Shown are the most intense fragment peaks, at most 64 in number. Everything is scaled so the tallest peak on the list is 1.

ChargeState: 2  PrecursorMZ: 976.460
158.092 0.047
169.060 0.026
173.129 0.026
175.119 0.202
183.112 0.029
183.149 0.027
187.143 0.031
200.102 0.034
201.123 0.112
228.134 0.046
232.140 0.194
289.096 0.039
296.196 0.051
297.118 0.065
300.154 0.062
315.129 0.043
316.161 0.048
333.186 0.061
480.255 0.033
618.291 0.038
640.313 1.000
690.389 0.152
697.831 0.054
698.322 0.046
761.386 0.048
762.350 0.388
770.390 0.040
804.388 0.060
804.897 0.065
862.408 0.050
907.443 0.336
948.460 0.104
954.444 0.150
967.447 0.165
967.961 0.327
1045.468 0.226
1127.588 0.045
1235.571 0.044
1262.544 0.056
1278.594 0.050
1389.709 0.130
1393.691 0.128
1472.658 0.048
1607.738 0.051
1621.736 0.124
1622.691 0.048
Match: VTIDEDTRDGC[Carbamidomethyl]PLFTGR - very high
Chemical formula: C81H130N24O30S | Matched intensity: 69% | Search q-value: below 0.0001
Assigned peaks: 640.313 y(11)++; 762.350 y(13)++; 907.443 y(8); 967.961 precursor-NH3++; 1045.468 b(9); 175.119 y(1); 232.140 y(2); 967.447 precursor-H2O++; 690.389 y(6); 201.123 b(2); 333.186 y(3); 1262.544 b(11); 697.831 y(12)++; 296.196 b(3)-H2O; 316.161 y(3)-NH3; 1472.658 b(13); 158.092 y(1)-NH3; 480.255 y(4); 183.112 b(2)-H2O; 173.129 a(2)

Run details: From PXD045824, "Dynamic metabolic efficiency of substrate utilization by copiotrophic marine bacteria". The study's record names Alteromonas macleodii and Ruegeria pomeroyi DSS-3. Conditions of this sample: strain: DSS-3; material: cells; medium: acetate. The sample was digested using trypsin. The peptides were measured on Orbitrap Fusion.